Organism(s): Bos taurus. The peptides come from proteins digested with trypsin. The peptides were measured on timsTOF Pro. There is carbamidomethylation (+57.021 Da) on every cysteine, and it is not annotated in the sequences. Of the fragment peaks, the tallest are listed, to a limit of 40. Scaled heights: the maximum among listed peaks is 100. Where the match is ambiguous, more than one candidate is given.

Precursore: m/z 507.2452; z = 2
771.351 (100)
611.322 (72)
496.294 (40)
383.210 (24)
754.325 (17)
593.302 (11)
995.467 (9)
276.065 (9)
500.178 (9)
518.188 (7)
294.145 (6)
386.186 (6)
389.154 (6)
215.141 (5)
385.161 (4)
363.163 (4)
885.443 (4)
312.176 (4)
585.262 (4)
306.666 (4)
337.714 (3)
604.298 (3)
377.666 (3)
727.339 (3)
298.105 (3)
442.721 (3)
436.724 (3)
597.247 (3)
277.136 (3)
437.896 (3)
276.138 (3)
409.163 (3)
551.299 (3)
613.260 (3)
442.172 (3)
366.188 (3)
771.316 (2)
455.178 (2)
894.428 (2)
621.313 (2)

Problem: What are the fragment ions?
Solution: 312.176 y(2) +HR; 383.210 y(3) +A; 496.294 y(4) +I; 611.322 y(5) +D; 771.351 y(6) +C; 442.721 y(7)^2+ +L; 518.188 b(4); 366.188 y(3)-NH3; 754.325 y(6)-NH3; 377.666 y(6)-NH3^2+; 500.178 b(4)-H2O; 613.260 b(5)-H2O; 215.141 a(2); 276.065 int(CD)

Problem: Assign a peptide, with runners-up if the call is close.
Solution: ELCDIAHR 99%

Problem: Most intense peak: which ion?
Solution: Peak at m/z 771.351, assigned y(6): the last 6 residues (CDIAHR), charge 1+.

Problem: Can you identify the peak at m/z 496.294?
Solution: The peak at m/z 496.294 belongs to y(4), i.e. the last 4 residues (IAHR), charge 1+.